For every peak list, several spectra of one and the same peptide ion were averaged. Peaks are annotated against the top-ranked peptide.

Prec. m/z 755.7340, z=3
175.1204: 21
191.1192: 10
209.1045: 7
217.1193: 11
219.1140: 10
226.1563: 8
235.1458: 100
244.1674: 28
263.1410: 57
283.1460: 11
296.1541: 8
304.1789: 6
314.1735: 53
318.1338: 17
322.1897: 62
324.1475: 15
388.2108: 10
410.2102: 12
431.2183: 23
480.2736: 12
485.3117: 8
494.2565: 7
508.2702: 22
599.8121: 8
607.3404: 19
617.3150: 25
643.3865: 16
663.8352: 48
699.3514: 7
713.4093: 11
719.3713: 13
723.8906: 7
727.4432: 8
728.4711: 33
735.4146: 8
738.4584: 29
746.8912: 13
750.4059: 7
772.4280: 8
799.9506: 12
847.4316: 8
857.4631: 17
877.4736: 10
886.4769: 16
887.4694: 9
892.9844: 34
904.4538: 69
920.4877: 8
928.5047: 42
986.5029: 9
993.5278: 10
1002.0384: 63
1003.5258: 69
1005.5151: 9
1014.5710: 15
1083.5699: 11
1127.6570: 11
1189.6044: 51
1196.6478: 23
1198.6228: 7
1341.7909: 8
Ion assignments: {"226.1563": "y2-H2O", "235.1458": "a2", "244.1674": "y2", "263.1410": "b2", "410.2102": "b3", "772.4280": "y7", "799.9506": "y14++", "857.4631": "y15++", "886.4769": "y8", "887.4694": "y8 13C", "892.9844": "y16++", "928.5047": "y17++", "993.5278": "y18-NH3++", "1002.0384": "y18++", "1014.5710": "y9", "1083.5699": "y19++", "1127.6570": "y10", "1341.7909": "y12"}
Top hit: VYFAADEQTLLKNGNQTKPK
Chance of being right: 99%
Modified residues: none
Calculated mass: 2264.1801 Da
Protein: Negative modulator of initiation of replication (seqA, P0AFY8)
Taxon: Escherichia coli
Stretches of unproven order: E7-Q8, T9-L10, G14-K18, P19-K20

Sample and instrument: Sample from Escherichia coli. Fragmentation: HCD.